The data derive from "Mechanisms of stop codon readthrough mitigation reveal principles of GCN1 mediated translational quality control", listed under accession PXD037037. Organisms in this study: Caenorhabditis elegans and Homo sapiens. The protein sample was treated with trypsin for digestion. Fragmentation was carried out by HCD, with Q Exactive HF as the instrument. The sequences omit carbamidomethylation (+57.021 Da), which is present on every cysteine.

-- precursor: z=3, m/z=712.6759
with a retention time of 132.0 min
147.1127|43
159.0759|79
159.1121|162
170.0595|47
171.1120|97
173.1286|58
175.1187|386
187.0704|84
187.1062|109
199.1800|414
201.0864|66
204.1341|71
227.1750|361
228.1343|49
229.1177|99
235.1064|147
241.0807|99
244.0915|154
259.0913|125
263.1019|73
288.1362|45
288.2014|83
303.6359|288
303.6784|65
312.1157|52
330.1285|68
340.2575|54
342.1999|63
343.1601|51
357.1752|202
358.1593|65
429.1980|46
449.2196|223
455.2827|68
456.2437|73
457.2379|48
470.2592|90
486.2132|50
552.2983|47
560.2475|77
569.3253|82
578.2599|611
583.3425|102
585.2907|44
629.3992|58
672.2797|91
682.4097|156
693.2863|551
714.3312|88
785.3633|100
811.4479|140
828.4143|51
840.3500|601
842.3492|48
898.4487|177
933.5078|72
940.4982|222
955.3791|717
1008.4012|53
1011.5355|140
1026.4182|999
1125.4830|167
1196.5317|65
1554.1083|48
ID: no reliable match